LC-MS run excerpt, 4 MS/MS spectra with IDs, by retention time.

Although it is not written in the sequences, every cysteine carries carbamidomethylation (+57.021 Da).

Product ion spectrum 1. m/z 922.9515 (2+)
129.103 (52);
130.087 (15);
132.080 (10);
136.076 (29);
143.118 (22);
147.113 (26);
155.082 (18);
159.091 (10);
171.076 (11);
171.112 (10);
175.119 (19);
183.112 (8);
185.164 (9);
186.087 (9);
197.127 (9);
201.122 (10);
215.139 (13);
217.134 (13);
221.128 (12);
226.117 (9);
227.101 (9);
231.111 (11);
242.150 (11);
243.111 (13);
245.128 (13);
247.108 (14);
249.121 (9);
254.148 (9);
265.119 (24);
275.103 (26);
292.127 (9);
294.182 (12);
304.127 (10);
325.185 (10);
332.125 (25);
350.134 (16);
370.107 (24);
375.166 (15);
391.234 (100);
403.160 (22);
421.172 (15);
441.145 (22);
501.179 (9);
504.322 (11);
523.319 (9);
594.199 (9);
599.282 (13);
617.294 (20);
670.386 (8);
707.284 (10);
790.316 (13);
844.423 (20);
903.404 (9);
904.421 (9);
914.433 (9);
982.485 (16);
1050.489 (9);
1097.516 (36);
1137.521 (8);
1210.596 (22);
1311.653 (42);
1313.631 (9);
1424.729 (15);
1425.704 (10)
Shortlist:
1. EYGALTIDGEEYIPFK: 99%
Formula: C86H125N17O28; Precursor mass error: +0.2 ppm; Protein: Glutathione peroxidase 3 (GPX3, P22352); Precursor neutral mass: 1843.888 Da
Labelled peaks: y1-H2O 129.103 | y1-NH3 130.087 | imm(Y) 136.076 | y1 147.113 | int LT-H2O 197.127 | int LT 215.139 | int PF-CO 217.134 | int GAL 242.150 | int PF 245.128 | a2 265.119 | b2-H2O 275.103 | int YGA 292.127 | y2 294.182 | b3-H2O 332.125 | b3 350.134 | y3 391.234 | b4-H2O 403.160 | b4 421.172 | y4 504.322 | b6-H2O 617.294 | prec-NH3 2+ 914.433 | y8 982.485 | y9 1097.516 | y10 1210.596 | y11 1311.653 | y12 1424.729

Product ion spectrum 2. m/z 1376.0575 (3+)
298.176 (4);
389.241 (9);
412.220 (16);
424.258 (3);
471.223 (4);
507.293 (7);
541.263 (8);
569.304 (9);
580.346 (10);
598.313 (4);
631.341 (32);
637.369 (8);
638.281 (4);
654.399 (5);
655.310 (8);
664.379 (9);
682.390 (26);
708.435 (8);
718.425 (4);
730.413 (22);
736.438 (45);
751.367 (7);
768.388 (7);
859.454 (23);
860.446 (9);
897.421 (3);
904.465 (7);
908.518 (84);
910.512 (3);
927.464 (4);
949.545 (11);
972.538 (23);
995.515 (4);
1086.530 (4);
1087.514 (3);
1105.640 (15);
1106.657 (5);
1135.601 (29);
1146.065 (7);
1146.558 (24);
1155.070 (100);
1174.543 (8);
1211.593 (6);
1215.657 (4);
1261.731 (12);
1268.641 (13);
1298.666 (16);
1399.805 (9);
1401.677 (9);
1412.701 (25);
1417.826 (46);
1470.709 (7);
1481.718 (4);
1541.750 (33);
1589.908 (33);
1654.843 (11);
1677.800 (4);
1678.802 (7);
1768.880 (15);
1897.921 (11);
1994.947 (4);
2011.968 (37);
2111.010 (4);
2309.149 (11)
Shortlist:
1. SSLVELDLSYNKLKNIPTVNENLENYYLEVNQLEK: 99%
Formula: C184H293N45O62; Precursor mass error: +8.5 ppm; Protein: Lumican (LUM, P51884); Precursor neutral mass: 4125.151 Da
Labelled peaks: int PTV 298.176 | y3 389.241 | int PTVN 412.220 | int NENL 471.223 | int PTVNE 541.263 | y5 631.341 | int PTVNEN 655.310 | y6 730.413 | y7 859.454 | y8 972.538 | y9 1135.601 | y19-H2O 2+ 1146.065 | y19-NH3 2+ 1146.558 | y19 2+ 1155.070 | y21 2+ 1268.641 | y10 1298.666 | y11 1412.701 | y12 1541.750 | y13 1654.843 | y14 1768.880 | y15 1897.921 | y16-NH3 1994.947 | y16 2011.968 | y19 2309.149

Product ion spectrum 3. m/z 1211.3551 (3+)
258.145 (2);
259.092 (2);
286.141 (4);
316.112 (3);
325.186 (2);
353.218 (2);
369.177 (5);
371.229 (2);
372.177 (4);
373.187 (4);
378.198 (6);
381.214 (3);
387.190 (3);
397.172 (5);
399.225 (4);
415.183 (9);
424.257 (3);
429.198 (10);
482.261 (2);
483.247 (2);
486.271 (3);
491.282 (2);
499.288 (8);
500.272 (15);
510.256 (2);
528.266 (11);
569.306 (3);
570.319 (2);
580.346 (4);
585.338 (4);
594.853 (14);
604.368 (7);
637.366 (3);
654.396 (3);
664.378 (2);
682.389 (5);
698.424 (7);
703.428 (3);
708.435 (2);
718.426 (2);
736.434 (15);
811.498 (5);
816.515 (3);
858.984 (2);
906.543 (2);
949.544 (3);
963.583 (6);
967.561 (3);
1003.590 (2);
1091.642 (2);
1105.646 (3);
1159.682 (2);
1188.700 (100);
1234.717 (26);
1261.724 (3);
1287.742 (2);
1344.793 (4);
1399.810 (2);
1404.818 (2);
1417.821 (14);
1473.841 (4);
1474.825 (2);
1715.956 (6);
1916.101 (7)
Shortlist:
1. LEYVSRNIFKRPLGSRIEEGVPQFLVLISSGK: 90%
Formula: C166H271N45O46; Precursor mass error: +5.1 ppm; Protein: Collagen alpha-3(VI) chain (COL6A3, P12111); Precursor neutral mass: 3631.043 Da
Labelled peaks: int LGS 258.145 | int EE 259.092 | int EGV 286.141 | int EEG 316.112 | int VPQ 325.186 | int IEE 372.177 | int PQF 373.187 | y4 378.198 | int EEGV 415.183 | int IEEG 429.198 | int PQFL 486.271 | y5 491.282 | int PQFLV 585.338 | y11 2+ 594.853 | y6 604.368 | y13-NH3 2+ 664.378 | int PQFLVL 698.424 | y7 703.428 | y8 816.515 | y9 963.583 | y10 1091.642 | y11 1188.700 | y13 1344.793 | y14 1473.841 | y16 1715.956

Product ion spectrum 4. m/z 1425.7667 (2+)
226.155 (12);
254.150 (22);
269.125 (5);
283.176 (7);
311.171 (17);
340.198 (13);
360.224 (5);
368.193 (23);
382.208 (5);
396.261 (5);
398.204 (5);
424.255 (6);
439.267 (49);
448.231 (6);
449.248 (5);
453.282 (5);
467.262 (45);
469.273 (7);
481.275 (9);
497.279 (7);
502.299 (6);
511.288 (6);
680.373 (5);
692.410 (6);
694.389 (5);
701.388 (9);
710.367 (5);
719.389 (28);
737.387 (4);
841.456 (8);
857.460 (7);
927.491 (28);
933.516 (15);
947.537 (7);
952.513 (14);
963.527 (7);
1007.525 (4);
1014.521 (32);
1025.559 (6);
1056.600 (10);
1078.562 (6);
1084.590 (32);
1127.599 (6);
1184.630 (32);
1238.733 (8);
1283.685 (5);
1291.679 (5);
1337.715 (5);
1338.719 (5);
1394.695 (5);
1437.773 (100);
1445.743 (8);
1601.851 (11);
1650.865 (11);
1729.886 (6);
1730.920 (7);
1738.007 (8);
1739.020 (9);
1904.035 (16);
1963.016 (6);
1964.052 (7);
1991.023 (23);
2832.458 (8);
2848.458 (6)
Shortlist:
1. PGVAGVPGVGGVPGVGGVPGVGISPEAQAAAAAK: 90%
Formula: C126H208N36O39; Precursor mass error: -7.4 ppm; Protein: Elastin (ELN, P15502); Precursor neutral mass: 2849.519 Da
Labelled peaks: a3 226.155 | b3 254.150 | int GVPG 311.171 | y4 360.224 | int PGVGG 368.193 | b5 382.208 | int PGVGI 424.255 | a6 453.282 | int PGVGGV 467.262 | b6 481.275 | y6 502.299 | int PGVGIS 511.288 | y8 701.388 | y10 927.491 | b12 947.537 | y22 2+ 952.513 | y11 1014.521 | y12 1127.599 | y13 1184.630 | y14 1283.685 | y16 1437.773 | y19 1650.865 | y22 1904.035

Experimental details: Species of origin: Homo sapiens. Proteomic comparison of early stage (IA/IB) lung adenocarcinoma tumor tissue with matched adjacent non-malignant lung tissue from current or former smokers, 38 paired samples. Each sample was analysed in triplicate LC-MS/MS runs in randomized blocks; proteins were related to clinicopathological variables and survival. Sample conditions: material: lung tissue; clinical group: adjacent non-malignant lung tissue; method: nanoLC-MS/MS, Q Exactive Plus, data-dependent, label-free. Dissociation method: HCD.